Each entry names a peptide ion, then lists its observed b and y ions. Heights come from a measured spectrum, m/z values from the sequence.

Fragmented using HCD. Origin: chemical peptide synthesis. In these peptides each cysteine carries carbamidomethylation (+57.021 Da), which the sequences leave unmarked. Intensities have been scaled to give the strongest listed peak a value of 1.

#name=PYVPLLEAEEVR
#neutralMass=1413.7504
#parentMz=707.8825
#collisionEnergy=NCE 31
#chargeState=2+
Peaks
261.123|1.000 "b2"
1055.573|0.809 "y9"
360.192|0.211 "b3"
1154.642|0.120 "y10"
528.290|0.114 "y9^2"
732.352|0.085 "y6"
175.119|0.081 "y1"
845.436|0.079 "y7"
274.187|0.063 "y2"
603.310|0.051 "y5"
1317.705|0.043 "y11"
958.520|0.040 "y8"
403.230|0.024 "y3"
532.273|0.022 "y4"
577.824|0.008 "y10^2"
457.245|0.008 "b4"
683.413|0.007 "b6"
570.329|0.005 "b5"
1012.535|0.005 "b9"
1141.578|0.004 "b10"
812.455|0.003 "b7"
423.222|0.002 "y7^2"
883.492|0.001 "b8"
1240.646|0.001 "b11"

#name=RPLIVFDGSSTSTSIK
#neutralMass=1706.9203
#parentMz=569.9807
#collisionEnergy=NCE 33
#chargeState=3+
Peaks
579.398|1.000 "b5"
480.329|0.781 "b4"
723.388|0.345 "y7"
867.442|0.284 "y9"
982.469|0.234 "y10"
535.309|0.203 "y5"
636.356|0.194 "y6"
147.113|0.189 "y1"
898.515|0.174 "b8"
726.466|0.173 "b6"
367.245|0.158 "b3"
841.493|0.146 "b7"
347.229|0.134 "y3"
810.420|0.133 "y8"
448.277|0.079 "y4"
1129.537|0.068 "y11"
985.547|0.053 "b9"
260.197|0.051 "y2"
254.161|0.030 "b2"
421.250|0.024 "b7^2"
290.202|0.019 "b5^2"

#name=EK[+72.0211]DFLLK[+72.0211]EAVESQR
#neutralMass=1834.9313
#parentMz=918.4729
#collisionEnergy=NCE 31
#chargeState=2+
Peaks
1018.516|1.000 "y8"
1131.600|0.829 "y9"
818.400|0.731 "y7"
689.358|0.553 "y6"
519.252|0.483 "y4"
445.193|0.395 "b3"
390.210|0.375 "y3"
330.166|0.367 "b2"
618.321|0.362 "y5"
175.119|0.322 "y1"
1244.684|0.318 "y10"
1506.780|0.219 "y12"
592.261|0.166 "b4"
1391.753|0.146 "y11"
705.345|0.142 "b5"
303.178|0.091 "y2"
659.350|0.055 "b10^2"
1218.625|0.030 "b9"
1147.588|0.012 "b8"
696.380|0.007 "y11^2"
1446.736|0.003 "b11"
1317.694|0.002 "b10"

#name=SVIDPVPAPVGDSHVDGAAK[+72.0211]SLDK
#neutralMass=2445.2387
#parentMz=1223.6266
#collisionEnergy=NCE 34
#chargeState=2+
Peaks
834.415|1.000 "y16^2"
918.460|0.991 "y18^2"
187.108|0.637 "b2"
1667.823|0.579 "y16"
861.468|0.518 "y8"
1835.913|0.492 "y18"
976.495|0.414 "y9"
415.219|0.374 "b4"
1299.654|0.368 "y12"
1471.702|0.302 "y14"
262.140|0.281 "y2"
1075.563|0.264 "y10"
462.256|0.255 "y4"
611.340|0.244 "b6"
512.271|0.242 "b5"
662.372|0.172 "y5"
375.224|0.143 "y3"
1212.622|0.140 "y11"
147.113|0.130 "y1"
300.192|0.119 "b3"
736.355|0.112 "y14^2"

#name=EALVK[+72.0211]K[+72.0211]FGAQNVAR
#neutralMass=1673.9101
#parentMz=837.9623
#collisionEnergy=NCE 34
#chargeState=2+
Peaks
862.453|1.000 "y8"
1062.569|0.845 "y9"
1262.685|0.681 "y10"
715.385|0.583 "y7"
715.388|0.583 "b12^2"
314.171|0.370 "b3"
201.087|0.358 "b2"
175.119|0.288 "y1"
1361.754|0.210 "y11"
246.156|0.133 "y2"
1330.700|0.108 "b11"
587.326|0.093 "y5"
413.239|0.081 "b4"
658.363|0.079 "y6"
459.267|0.078 "y4"
613.356|0.049 "b5"
345.224|0.040 "y3"
631.846|0.037 "y10^2"
813.472|0.024 "b6"
1474.838|0.020 "y12"
531.788|0.019 "y9^2"

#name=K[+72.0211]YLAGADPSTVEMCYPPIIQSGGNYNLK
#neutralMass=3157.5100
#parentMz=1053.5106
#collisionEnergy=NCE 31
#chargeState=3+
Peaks
700.880|1.000 "y13^2"
1400.753|0.653 "y13"
791.393|0.300 "b7"
1093.564|0.287 "y10"
1303.700|0.221 "y12"
980.480|0.193 "y9"
676.366|0.187 "b6"
852.421|0.179 "y8"
147.113|0.173 "y1"
477.271|0.173 "b3"
652.354|0.132 "y12^2"
765.389|0.128 "y7"
1175.594|0.096 "b11"
260.197|0.088 "y2"
605.329|0.076 "b5"
1076.526|0.071 "b10"
374.240|0.068 "y3"
364.187|0.065 "b2"
652.822|0.060 "b12^2"
1563.817|0.051 "y14"
548.308|0.047 "b4"
537.303|0.043 "y4"
975.478|0.040 "b9"
718.342|0.038 "b13^2"
1206.648|0.028 "y11"
538.767|0.026 "b10^2"
879.889|0.025 "b15^2"
588.301|0.024 "b11^2"
326.177|0.023 "y5^2"
383.198|0.021 "y7^2"
888.446|0.016 "b8"
708.367|0.011 "y6"
1723.847|0.010 "y15"
1450.167|0.006 "b26^2"

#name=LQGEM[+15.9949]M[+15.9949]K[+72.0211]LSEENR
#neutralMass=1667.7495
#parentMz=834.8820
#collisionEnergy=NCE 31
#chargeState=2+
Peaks
634.279|1.000 "y5"
242.150|0.649 "b2"
747.363|0.563 "y6"
289.162|0.333 "y2"
547.247|0.320 "y4"
1427.614|0.310 "y11"
175.119|0.271 "y1"
418.204|0.245 "y3"
947.479|0.231 "y7"
1094.515|0.228 "y8"
621.279|0.143 "y9^2"
299.171|0.115 "b3"
714.311|0.099 "y11^2"
922.401|0.091 "b7"
1241.550|0.090 "y9"
428.214|0.074 "b4"
722.285|0.052 "b6"
685.800|0.029 "y10^2"
547.761|0.028 "y8^2"
1035.485|0.028 "b8"
1251.560|0.026 "b10"
575.249|0.025 "b5"
778.340|0.011 "y12^2"
1494.645|0.009 "b12"

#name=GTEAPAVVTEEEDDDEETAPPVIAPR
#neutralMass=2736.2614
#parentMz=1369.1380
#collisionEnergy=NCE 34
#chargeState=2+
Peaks
749.467|1.000 "y7"
343.209|0.194 "y3"
272.172|0.135 "y2"
456.293|0.108 "y4"
820.504|0.107 "y8"
921.552|0.101 "y9"
1179.637|0.089 "y11"
1050.594|0.086 "y10"
652.414|0.075 "y6"
626.314|0.074 "b7"
1524.718|0.074 "y14"
1294.664|0.068 "y12"
1409.691|0.061 "y13"
359.156|0.058 "b4"
1782.803|0.054 "y16"
725.383|0.045 "b8"
175.119|0.044 "y1"
527.246|0.044 "b6"
288.119|0.042 "b3"
1653.760|0.041 "y15"
159.076|0.036 "b2"
1911.845|0.030 "y17"
456.209|0.030 "b5"

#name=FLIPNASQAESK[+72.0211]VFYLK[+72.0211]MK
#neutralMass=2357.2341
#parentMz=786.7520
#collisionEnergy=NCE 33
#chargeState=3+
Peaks
901.485|1.000 "y6"
261.160|0.802 "b2"
478.269|0.531 "y3"
1000.554|0.508 "y7"
754.417|0.481 "y5"
591.353|0.428 "y4"
278.153|0.218 "y2"
147.113|0.160 "y1"
1287.702|0.154 "y9"
374.244|0.119 "b3"
1200.670|0.111 "y8"
1071.547|0.107 "b10"
1158.579|0.096 "b11"
993.006|0.094 "y16^2"
656.377|0.094 "b6"
1416.744|0.082 "y10"
942.504|0.077 "b9"
1049.548|0.069 "y17^2"
871.467|0.066 "b8"
1487.781|0.054 "y11"
1358.695|0.038 "b12"
743.409|0.035 "b7"
377.712|0.021 "y5^2"

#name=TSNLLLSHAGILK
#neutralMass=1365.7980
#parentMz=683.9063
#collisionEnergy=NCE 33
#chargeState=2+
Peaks
838.515|1.000 "y8"
951.599|0.876 "y9"
725.430|0.756 "y7"
303.130|0.545 "b3"
416.214|0.385 "b4"
147.113|0.283 "y1"
638.398|0.242 "y6"
501.340|0.204 "y5"
1064.683|0.199 "y10"
430.302|0.179 "y4"
260.197|0.174 "y2"
1107.616|0.144 "b11"
994.532|0.144 "b10"
529.298|0.143 "b5"
1178.726|0.140 "y11"
189.087|0.124 "b2"
937.510|0.067 "b9"
1220.700|0.065 "b12"
589.866|0.062 "y11^2"
633.382|0.053 "y12^2"
476.303|0.043 "y9^2"
419.761|0.043 "y8^2"
532.845|0.027 "y10^2"
373.281|0.027 "y3"
866.473|0.024 "b8"
1265.758|0.018 "y12"

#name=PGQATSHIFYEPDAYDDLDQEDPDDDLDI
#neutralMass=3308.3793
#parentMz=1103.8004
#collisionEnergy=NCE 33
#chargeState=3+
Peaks
1231.574|1.000 "b11"
679.316|0.922 "b7"
792.400|0.876 "b8"
939.468|0.615 "b9"
247.129|0.603 "y2"
1102.532|0.459 "b10"
802.346|0.456 "y7"
132.102|0.381 "y1"
283.140|0.348 "b3"
616.291|0.346 "b11^2"
340.162|0.319 "b7^2"
396.704|0.299 "b8^2"
470.238|0.225 "b9^2"
757.849|0.157 "b14^2"
354.177|0.146 "b4"
1514.691|0.128 "b14"
954.408|0.128 "b17^2"
722.331|0.106 "b13^2"
1907.808|0.099 "b17"
551.769|0.097 "b10^2"
155.081|0.048 "b2"

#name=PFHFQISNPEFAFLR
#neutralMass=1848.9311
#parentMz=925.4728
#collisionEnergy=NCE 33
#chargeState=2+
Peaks
1468.758|1.000 "y12"
1080.547|0.947 "y9"
1321.690|0.877 "y11"
382.187|0.870 "b3"
1193.631|0.817 "y10"
879.472|0.709 "y7"
175.119|0.383 "y1"
653.377|0.286 "y5"
803.412|0.281 "y13^2"
993.515|0.252 "y8"
657.314|0.246 "b5"
529.256|0.215 "b4"
770.398|0.159 "b6"
971.473|0.107 "b8"
506.309|0.089 "y4"
1605.817|0.087 "y13"
288.203|0.068 "y2"

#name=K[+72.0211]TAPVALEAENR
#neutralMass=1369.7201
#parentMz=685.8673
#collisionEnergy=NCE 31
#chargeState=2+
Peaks
175.119|1.000 "y1"
998.527|0.177 "y9"
802.405|0.129 "y7"
1069.564|0.081 "y10"
373.208|0.072 "b3"
302.171|0.068 "b2"
489.242|0.067 "y4"
731.368|0.059 "y6"
618.284|0.036 "y5"
289.162|0.035 "y2"
418.204|0.032 "y3"
569.329|0.019 "b5"
499.767|0.015 "y9^2"
1170.611|0.014 "y11"
753.451|0.008 "b7"
477.269|0.004 "b9^2"
901.474|0.002 "y8"